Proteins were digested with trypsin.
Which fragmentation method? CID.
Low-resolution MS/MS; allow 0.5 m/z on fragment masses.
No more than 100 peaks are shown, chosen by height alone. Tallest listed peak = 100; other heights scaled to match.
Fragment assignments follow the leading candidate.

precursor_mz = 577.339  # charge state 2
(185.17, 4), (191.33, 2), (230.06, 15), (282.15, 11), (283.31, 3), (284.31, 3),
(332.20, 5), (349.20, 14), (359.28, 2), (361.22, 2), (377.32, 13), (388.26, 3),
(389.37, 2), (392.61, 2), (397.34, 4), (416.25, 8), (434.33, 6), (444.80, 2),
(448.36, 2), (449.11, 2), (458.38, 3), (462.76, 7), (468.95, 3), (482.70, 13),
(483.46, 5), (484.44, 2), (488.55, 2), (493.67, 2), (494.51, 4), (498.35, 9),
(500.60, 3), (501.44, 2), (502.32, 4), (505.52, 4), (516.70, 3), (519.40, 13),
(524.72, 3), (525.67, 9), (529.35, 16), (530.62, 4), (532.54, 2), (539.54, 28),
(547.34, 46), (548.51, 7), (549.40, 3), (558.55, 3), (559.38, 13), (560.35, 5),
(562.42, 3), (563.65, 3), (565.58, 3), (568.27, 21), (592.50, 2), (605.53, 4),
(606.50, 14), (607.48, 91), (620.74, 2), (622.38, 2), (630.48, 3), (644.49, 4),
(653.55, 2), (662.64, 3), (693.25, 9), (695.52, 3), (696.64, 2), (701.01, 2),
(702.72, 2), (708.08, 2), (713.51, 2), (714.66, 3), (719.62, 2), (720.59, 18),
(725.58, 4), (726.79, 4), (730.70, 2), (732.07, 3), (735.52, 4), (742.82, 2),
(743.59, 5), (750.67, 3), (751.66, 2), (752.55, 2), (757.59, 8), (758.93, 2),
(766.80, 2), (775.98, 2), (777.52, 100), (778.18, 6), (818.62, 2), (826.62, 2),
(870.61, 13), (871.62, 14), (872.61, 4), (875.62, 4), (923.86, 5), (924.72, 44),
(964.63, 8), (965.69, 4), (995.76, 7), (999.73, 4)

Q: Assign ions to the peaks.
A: 284.31 = y2+ +EK(+8.01), 397.34 = y3+ +I, 607.48 = y5+ +PL, 720.59 = y6+ +I, 777.52 = y7+ +G, 924.72 = y8+ +F, 995.76 = y9+ +A, 498.35 = y9++, 230.06 = b3+ +TGA, 377.32 = b4+ +F, 434.33 = b5+ +G, 547.34 = b6+ +I, 644.49 = b7+ +P, 757.59 = b8+ +L, 870.61 = b9+ +I, 999.73 = b10+ +E, 359.28 = b4-H2O+, 416.25 = b5-H2O+, 529.35 = b6-H2O+, 349.20 = a4+, 519.40 = a6+, 568.27 = precursor-H2O++, 548.51 = b6+ 13C

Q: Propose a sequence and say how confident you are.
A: TGAFGIPLIEK(+8.01)
How sure: 99%

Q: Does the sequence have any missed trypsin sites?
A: There are none.

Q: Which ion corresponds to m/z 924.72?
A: The peak at m/z 924.72 is y8+: the last 8 residues (FGIPLIEK), charge 1+.

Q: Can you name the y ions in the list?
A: y2, y3, y5, y6, y7, y8 and y9.

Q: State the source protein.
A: DEAD-box ATP-dependent RNA helicase CshA (cshA, Q99SH6), residues 53 to 63.